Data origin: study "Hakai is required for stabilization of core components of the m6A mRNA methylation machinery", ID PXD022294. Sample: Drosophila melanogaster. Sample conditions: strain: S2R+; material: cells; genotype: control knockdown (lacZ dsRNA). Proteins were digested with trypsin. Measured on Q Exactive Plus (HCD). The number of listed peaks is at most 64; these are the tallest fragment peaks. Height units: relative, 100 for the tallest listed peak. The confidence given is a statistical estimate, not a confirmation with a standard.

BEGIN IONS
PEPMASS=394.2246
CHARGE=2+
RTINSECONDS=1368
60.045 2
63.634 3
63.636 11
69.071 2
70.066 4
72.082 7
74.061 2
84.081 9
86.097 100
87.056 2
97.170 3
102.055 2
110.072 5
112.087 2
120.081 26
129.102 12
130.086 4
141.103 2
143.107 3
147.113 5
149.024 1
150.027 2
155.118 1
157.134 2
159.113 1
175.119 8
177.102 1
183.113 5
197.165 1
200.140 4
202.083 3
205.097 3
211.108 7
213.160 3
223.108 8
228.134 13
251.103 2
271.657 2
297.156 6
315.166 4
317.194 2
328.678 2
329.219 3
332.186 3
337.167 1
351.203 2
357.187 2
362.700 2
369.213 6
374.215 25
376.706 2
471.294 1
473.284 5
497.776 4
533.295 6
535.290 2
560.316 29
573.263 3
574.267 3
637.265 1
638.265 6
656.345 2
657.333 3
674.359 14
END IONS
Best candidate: INSVGAAR 0.99
Modifications: none | Molecular formula: C32H58N12O11 | Monoisotopic mass: 786.4348 Da | Precursor mass error: -0.2 ppm | Intensity explained: 59% | Cleavages seen: 6 of 7 | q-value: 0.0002 | Order taken from the database: none
Assigned peaks: 175.119 = y1 +R; 317.194 = y3 +AA; 374.215 = y4 +G; 473.284 = y5 +V; 560.316 = y6 +S; 674.359 = y7 +N; 228.134 = b2 +IN; 315.166 = b3 +S; 357.187 = y4-NH3; 271.657 = y6-H2O 2+; 656.345 = y7-H2O; 657.333 = y7-NH3; 328.678 = y7-H2O 2+; 211.108 = b2-NH3; 297.156 = b3-H2O; 200.140 = a2; 202.083 = int NS; 60.045 = imm. S; 72.082 = imm. V; 86.097 = imm. L/I; 87.056 = imm. N; 112.087 = imm. R-NH3